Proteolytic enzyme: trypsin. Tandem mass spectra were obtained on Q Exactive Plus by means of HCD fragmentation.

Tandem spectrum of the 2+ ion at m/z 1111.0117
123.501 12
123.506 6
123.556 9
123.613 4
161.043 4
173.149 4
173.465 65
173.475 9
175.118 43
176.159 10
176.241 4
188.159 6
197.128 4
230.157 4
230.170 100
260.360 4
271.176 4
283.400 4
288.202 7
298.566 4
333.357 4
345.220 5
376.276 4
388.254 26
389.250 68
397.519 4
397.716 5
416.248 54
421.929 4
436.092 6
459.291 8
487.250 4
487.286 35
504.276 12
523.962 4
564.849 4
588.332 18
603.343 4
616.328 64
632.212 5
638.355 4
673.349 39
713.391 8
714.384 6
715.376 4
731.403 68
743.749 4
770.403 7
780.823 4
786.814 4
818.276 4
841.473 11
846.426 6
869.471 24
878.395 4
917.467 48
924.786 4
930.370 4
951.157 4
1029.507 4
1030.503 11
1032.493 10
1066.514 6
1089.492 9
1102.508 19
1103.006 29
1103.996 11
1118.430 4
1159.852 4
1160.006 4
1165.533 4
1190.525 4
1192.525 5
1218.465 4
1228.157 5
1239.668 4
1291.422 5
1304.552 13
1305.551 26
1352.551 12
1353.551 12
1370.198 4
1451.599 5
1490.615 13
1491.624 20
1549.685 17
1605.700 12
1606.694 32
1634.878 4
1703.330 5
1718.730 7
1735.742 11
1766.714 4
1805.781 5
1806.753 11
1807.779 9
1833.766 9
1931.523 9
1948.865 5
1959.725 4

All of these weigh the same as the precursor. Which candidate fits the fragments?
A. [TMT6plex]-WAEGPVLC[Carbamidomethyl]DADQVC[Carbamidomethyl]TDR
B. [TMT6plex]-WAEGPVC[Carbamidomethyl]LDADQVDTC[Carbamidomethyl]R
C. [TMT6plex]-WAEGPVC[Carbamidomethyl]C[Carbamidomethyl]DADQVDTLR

Which one? C, [TMT6plex]-WAEGPVC[Carbamidomethyl]C[Carbamidomethyl]DADQVDTLR.

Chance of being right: 99%
Annotated peaks: 230.170 -> whole tag | 731.403 -> y(6) | 389.250 -> y(3) | 616.328 -> b(3) | 416.248 -> b(1) | 917.467 -> y(8) | 175.118 -> y(1) | 673.349 -> b(4) | 487.286 -> b(2) | 1103.006 -> prec-NH3 2+ isotope | 388.254 -> a(1) | 869.471 -> b(6) | 1491.624 -> b(11) isotope | 1102.508 -> prec-NH3 2+ | 588.332 -> a(3) | 1490.615 -> b(11) | 1304.552 -> b(9) | 1353.551 -> y(11) isotope | 504.276 -> y(4) | 1352.551 -> y(11) | 1605.700 -> y(14) | 841.473 -> a(6) | 1032.493 -> y(9) | 713.391 -> y(6)-H2O | 459.291 -> a(2) | 770.403 -> b(5) | 288.202 -> y(2) | 846.426 -> y(7) | 436.092 -> C[Carbamidomethyl]C[Carbamidomethyl]D internal | 1192.525 -> y(10) | 1805.781 -> y(16) | 632.212 -> PVC[Carbamidomethyl]C[Carbamidomethyl]D internal | 1029.507 -> b(7) | 271.176 -> y(2)-NH3 | 487.250 -> y(4)-NH3 | 197.128 -> PV internal | 603.343 -> y(5)